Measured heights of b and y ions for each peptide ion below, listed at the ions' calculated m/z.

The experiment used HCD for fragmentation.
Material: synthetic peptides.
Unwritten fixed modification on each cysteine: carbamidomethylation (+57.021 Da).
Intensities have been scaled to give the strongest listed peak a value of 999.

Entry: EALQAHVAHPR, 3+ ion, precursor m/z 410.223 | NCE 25
[394.220,999] y7^2,
[458.249,569] y8^2,
[514.791,569] y9^2,
[358.701,400] y6^2,
[480.268,320] y4,
[272.172,280] y2,
[579.336,270] y5,
[550.310,160] y10^2,
[409.231,150] y3,
[716.395,80] y6,
[787.432,80] y7,
[201.087,60] b2,
[175.119,40] y1,
[290.172,40] y5^2,
[205.119,30] y3^2,
[240.638,20] y4^2

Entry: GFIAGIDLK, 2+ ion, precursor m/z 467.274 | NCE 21
[616.366,999] y6,
[545.329,539] y5,
[729.451,519] y7,
[318.181,320] b3,
[365.229,290] y7^2,
[205.097,270] b2,
[389.218,100] b4,
[260.197,70] y2,
[375.224,40] y3,
[488.308,30] y4,
[147.113,20] y1,
[446.240,10] b5,
[559.324,10] b6

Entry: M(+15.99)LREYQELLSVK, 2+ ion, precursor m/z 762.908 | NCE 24
[333.213,999] y3,
[540.263,904] b8^2,
[1192.603,783] b9,
[966.435,621] b7,
[596.805,607] b9^2,
[147.113,580] y1,
[1378.703,567] b11,
[483.721,540] b7^2,
[1079.519,540] b8,
[246.181,500] y2,
[640.321,486] b10^2,
[1279.635,459] b10,
[446.297,338] y4,
[559.381,310] y5,
[837.392,95] b6,
[1108.589,95] y9,
[417.228,67] b3

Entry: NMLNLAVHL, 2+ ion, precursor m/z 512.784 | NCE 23
[779.477,999] y7,
[666.393,609] y6,
[246.091,460] b2,
[359.175,270] b3,
[269.161,210] y2,
[439.266,180] y4,
[552.350,140] y5,
[455.763,80] y8^2,
[368.229,70] y3,
[473.218,50] b4,
[586.302,50] b5,
[910.518,40] y8,
[132.102,30] y1,
[447.237,30] b8^2,
[390.242,20] y7^2,
[756.407,10] b7

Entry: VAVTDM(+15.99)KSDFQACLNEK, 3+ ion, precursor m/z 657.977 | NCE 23
[851.874,999] y14^2,
[901.408,904] y15^2,
[171.113,392] b2,
[936.927,309] y16^2,
[801.350,297] y13^2,
[734.350,250] y6,
[270.181,166] b3,
[743.837,131] y12^2,
[619.790,119] b11^2,
[663.313,119] y5,
[862.409,71] y7,
[371.229,59] b4,
[390.198,48] y3,
[505.242,48] y8^2,
[655.308,48] b12^2,
[963.445,48] b9,
[431.708,36] y7^2,
[482.226,36] b9^2,
[503.282,36] y4,
[367.679,24] y6^2,
[555.760,24] b10^2,
[670.319,24] y11^2,
[1009.477,24] y8,
[1110.514,24] b10,
[1211.536,24] y10

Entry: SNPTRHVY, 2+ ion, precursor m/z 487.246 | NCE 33
[772.410,999] y6,
[386.709,529] y6^2,
[202.082,300] b2,
[693.343,290] b6,
[182.081,150] y1,
[675.357,140] y5,
[347.175,100] b6^2,
[574.310,90] y4,
[281.150,80] y2,
[556.284,80] b5,
[396.709,50] b7^2,
[443.730,50] y7^2,
[418.208,30] y3

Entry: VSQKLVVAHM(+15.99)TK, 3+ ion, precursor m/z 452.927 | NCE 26
[629.353,999] y11^2,
[603.292,433] y5,
[655.414,319] b6,
[702.360,299] y6,
[532.255,268] y4,
[556.345,206] b5,
[521.807,185] y9^2,
[585.837,175] y10^2,
[801.429,144] y7,
[351.684,134] y6^2,
[187.108,113] b2,
[302.150,113] y5^2,
[395.196,113] y3,
[914.513,103] y8,
[266.631,93] y4^2,
[754.482,72] b7,
[457.760,51] y8^2,
[443.261,41] b4,
[1042.608,41] y9,
[248.160,31] y2,
[328.211,31] b6^2,
[401.218,31] y7^2,
[147.113,21] y1,
[377.745,21] b7^2,
[481.793,21] b9^2,
[555.310,21] b10^2,
[825.519,21] b8,
[278.676,10] b5^2

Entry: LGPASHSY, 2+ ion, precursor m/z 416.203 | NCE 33
[331.151,999] y6^2,
[182.081,719] y1,
[564.241,669] y5,
[718.315,579] y7,
[406.172,460] y3,
[493.204,350] y4,
[661.294,300] y6,
[171.113,240] b2,
[269.113,220] y2,
[247.106,90] y4^2,
[359.661,60] y7^2

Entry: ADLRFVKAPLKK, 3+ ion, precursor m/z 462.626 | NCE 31
[485.345,999] y4,
[147.113,833] y1,
[451.266,666] b8^2,
[243.176,500] y4^2,
[556.382,500] y5,
[620.382,476] b11^2,
[702.393,476] b6,
[275.208,333] y2,
[600.403,309] y10^2,
[830.488,262] b7,
[603.325,238] b5,
[657.916,238] y11^2,
[278.694,214] y5^2,
[684.477,190] y6,
[187.071,143] b2,
[901.525,143] b8,
[388.292,119] y3,
[415.748,119] b7^2,
[342.742,95] y6^2,
[499.793,95] b9^2,
[543.861,48] y9^2,
[1111.662,48] b10,
[302.166,24] b5^2

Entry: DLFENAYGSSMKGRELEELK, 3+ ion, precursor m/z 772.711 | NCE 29
[906.451,999] y16^2,
[813.911,759] y14^2,
[970.973,722] y17^2,
[1044.507,650] y18^2,
[229.118,578] b2,
[732.380,541] y13^2,
[849.430,457] y15^2,
[260.197,217] y2,
[376.187,205] b3,
[147.113,180] y1,
[690.309,96] b6,
[703.869,84] y12^2,
[505.229,72] b4,
[389.239,60] y3,
[660.353,60] y11^2,
[973.531,60] y8,
[1028.968,48] b18^2,
[518.282,36] y4,
[1101.626,36] y9,
[551.317,24] y9^2,
[631.366,24] y5,
[760.409,24] y6